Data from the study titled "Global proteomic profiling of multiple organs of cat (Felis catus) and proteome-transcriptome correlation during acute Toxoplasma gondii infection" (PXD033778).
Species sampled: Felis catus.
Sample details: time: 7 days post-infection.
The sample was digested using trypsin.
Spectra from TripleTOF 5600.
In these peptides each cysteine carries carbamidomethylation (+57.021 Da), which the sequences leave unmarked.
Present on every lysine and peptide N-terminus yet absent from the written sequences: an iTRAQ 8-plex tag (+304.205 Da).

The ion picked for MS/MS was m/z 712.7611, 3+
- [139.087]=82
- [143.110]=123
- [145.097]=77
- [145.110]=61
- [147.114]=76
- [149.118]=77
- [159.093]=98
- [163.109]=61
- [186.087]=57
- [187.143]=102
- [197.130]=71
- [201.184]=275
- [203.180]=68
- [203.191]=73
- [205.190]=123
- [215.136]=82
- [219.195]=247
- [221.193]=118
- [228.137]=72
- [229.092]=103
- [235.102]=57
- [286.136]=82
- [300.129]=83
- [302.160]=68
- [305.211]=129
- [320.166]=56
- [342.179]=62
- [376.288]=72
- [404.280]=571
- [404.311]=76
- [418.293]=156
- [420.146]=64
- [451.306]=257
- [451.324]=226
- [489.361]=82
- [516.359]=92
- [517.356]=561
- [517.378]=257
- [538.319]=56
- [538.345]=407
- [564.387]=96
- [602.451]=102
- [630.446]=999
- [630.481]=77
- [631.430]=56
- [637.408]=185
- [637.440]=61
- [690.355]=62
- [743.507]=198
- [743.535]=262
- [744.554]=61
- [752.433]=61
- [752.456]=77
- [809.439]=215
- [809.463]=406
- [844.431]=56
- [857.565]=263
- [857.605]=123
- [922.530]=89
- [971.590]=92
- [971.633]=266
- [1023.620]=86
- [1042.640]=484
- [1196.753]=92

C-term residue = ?
That is lysine (K).

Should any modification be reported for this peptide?
No, none.

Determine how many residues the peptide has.
Residues: 15.

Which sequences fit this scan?
VLLINNAATLGDVSK (confidence 99%)

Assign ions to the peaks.
int(NA): 186.087
int(TL-CO): 187.143
int(TL): 215.136
int(NN): 229.092
int(LGD): 286.136
int(NNA): 300.129
tag ion: 305.211
a1: 376.288
b1: 404.280
y1: 451.324
a2: 489.361
b2: 517.356
y2: 538.345
a3: 602.451
b3: 630.446
y3: 637.408
b4: 743.535
y4: 752.456
y5: 809.463
b5: 857.565
y6: 922.530
b6: 971.633
b7: 1042.640
b9-H2O: 1196.753